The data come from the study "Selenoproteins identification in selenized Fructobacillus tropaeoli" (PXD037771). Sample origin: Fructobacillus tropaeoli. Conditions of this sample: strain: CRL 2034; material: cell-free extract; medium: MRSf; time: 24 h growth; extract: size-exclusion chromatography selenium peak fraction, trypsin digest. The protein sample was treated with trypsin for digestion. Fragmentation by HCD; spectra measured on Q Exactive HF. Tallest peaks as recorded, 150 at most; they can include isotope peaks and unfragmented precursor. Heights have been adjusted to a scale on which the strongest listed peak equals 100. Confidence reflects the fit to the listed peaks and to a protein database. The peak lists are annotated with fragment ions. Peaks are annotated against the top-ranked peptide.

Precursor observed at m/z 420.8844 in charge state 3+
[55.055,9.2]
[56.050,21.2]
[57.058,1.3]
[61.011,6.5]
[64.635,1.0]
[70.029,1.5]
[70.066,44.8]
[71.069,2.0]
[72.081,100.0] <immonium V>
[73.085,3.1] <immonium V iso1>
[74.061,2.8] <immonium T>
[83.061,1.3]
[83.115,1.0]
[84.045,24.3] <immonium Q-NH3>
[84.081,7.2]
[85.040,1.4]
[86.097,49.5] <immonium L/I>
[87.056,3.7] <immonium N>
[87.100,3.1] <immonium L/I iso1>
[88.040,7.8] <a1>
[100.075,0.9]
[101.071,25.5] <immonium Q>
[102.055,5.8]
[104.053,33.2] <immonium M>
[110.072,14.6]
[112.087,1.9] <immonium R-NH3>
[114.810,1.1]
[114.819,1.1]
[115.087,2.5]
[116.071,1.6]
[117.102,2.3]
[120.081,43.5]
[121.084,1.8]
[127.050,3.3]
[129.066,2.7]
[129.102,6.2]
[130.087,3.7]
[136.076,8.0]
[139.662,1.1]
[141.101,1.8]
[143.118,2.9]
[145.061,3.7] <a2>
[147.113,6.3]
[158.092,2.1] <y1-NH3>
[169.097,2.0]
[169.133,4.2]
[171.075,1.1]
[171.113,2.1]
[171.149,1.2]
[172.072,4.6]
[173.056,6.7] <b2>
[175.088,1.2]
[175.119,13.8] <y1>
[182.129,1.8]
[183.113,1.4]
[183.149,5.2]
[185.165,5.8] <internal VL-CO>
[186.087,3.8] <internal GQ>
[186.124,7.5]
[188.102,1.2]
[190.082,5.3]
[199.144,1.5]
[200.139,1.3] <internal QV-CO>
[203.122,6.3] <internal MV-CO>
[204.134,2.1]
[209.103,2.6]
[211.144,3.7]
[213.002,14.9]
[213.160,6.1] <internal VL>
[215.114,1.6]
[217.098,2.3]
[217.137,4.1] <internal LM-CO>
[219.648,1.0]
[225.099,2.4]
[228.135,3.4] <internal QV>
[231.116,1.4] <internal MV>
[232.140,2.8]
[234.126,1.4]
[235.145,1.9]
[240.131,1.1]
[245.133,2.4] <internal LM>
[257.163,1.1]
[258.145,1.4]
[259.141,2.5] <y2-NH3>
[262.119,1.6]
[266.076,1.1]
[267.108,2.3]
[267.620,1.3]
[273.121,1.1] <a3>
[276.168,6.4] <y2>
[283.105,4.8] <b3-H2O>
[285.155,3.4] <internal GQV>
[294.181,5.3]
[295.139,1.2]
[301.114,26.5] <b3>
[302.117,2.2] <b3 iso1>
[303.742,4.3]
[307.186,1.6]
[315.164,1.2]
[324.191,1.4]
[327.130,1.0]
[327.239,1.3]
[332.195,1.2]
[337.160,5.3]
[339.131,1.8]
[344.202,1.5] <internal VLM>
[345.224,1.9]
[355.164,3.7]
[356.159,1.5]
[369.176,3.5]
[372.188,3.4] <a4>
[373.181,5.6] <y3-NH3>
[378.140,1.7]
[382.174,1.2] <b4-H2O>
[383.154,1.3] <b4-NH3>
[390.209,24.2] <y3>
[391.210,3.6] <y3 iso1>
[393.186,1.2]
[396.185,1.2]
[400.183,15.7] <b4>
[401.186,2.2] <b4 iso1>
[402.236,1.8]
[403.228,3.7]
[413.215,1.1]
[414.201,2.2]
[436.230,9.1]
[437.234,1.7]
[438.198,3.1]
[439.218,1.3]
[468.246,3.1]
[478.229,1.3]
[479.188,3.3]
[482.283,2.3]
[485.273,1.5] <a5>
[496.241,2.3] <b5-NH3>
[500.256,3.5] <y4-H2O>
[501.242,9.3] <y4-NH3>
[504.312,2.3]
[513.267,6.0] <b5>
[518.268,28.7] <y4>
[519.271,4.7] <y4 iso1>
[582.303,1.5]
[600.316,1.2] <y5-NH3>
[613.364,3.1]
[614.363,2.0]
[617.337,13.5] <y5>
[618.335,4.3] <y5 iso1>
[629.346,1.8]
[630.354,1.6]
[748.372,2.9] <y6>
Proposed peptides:
* DGQVLMVQNTR | 99%
Elemental formula: C51H89N17O18S
Precursor mass error: +1.7 ppm
Share of listed intensity explained: 57%
Backbone bonds with an ion: 9 of 10
Measured neutral mass: 1259.631 Da
Another precursor seems to contribute: AHQVPLPLAQGK/3 at m/z 420.25, with y1 147.113 | y2 204.134 | b2 209.103 | y3 332.195 | b3 337.160 | y4 403.228 | b4 436.230 | y6 613.364